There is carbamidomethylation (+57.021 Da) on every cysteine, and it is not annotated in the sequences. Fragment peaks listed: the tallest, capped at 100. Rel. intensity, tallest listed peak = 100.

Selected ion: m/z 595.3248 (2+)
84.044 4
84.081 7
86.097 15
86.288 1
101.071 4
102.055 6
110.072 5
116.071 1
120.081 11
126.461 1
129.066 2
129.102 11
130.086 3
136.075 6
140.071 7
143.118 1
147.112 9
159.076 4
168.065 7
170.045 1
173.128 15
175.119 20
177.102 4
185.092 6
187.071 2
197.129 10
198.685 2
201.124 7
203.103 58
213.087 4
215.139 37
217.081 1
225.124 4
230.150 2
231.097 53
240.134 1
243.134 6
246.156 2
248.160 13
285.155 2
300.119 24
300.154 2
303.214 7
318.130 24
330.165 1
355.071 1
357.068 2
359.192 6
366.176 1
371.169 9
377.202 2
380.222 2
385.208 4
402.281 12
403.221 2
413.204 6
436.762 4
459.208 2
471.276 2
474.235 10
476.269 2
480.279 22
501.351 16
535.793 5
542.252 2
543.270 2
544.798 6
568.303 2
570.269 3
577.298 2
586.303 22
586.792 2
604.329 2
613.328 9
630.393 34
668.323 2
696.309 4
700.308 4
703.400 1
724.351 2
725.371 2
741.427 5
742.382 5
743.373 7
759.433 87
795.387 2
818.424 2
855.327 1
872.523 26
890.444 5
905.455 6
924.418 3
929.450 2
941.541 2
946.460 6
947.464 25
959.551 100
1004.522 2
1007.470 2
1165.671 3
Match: TESIEEVVKR
ID confidence: 0.99
Runners-up: none in contention
Chemical formula: C50H88N14O19; Mass error: +0.0 ppm; Backbone bonds with an ion: 9 of 9; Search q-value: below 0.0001; Protein match: Transcription elongation factor (SMACR_05797, A0A8S8ZIT1); Location: 156-165; Neutral mass: 1188.635 Da; Order not shown by the fragments: none
Matched peaks:
84.044,Imm-E-H2O
84.081,Imm-K-NH3
86.097,Imm-L/I
102.055,Imm-E
173.128,internal-SI-CO
175.119,y1
201.124,internal-SI
203.103,a2
213.087,b2-H2O
217.081,internal-ES
231.097,b2
300.119,b3-H2O
303.214,y2
318.130,b3
330.165,internal-ESI
380.222,y6^2
402.281,y3
413.204,b4-H2O
436.762,y7^2
459.208,internal-ESIE
471.276,y8-H2O^2
480.279,y8^2
501.351,y4
535.793,y9-H2O^2
544.798,y9^2
630.393,y5
741.427,y6-H2O
759.433,y6
872.523,y7
941.541,y8-H2O
959.551,y8
Likely co-fragmented peptide: EIGFEHVETK/2 at m/z 594.80, with y1 147.112, b2 243.134, y2 248.160, b3 300.154, y3 377.202, y4 476.269, y5 613.328, y8 946.460

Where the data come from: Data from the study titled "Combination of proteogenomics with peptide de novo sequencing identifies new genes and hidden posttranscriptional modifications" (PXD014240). The sample under study is from Sordaria macrospora. The sample was digested using trypsin.